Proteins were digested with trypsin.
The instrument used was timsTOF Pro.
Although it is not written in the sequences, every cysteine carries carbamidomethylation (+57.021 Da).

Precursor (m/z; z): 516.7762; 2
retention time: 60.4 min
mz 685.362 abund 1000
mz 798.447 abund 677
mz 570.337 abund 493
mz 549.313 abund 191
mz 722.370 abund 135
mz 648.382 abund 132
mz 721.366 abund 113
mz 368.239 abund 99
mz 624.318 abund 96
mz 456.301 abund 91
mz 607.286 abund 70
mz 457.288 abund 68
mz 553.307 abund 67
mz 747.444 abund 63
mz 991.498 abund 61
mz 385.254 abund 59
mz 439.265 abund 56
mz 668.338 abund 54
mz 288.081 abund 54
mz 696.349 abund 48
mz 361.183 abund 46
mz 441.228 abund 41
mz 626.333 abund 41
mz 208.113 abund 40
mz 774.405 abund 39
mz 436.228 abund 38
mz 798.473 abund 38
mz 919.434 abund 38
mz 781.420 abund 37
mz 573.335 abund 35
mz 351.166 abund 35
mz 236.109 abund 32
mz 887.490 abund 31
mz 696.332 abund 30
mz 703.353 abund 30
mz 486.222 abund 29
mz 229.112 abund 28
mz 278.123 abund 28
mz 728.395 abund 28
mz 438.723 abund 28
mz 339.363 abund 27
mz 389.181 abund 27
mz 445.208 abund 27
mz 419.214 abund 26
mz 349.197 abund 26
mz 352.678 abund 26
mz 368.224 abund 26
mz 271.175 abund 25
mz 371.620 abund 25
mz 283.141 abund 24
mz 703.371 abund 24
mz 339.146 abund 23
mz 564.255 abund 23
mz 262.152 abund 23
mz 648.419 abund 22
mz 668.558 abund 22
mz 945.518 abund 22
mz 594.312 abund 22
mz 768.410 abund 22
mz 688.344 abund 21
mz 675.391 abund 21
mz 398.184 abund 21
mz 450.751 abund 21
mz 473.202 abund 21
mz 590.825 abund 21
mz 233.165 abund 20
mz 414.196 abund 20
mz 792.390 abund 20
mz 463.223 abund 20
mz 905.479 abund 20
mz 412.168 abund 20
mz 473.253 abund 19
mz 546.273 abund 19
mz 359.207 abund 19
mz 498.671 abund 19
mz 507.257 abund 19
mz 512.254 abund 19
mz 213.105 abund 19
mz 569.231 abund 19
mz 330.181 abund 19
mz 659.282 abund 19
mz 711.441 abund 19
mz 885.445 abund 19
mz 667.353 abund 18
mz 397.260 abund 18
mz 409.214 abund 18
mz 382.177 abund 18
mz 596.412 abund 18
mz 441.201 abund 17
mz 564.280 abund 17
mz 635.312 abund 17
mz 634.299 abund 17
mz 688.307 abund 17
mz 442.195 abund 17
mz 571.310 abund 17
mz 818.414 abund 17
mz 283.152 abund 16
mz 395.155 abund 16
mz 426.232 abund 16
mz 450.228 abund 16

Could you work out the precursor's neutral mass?
The neutral mass is 1031.538 Da, from (m/z − 1.00728) × 2.

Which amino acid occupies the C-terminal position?
R, arginine.

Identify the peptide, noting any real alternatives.
SFIDNAPLR (0.99)

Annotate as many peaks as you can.
271.175	y2-NH3
283.141	internal NAP
330.181	b3-H2O
368.224	y3-NH3
385.254	y3
414.196	internal IDNA
439.265	y4-NH3
445.208	b4-H2O
456.301	y4
463.223	b4
473.253	y8²⁺
553.307	y5-NH3
570.337	y5
667.353	y6-H2O
668.338	y6-NH3
685.362	y6
781.420	y7-NH3
798.447	y7
945.518	y8

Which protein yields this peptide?
DNA polymerase gamma (mip1, Q12704), residues 35 to 43.

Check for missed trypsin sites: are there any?
Count: 0.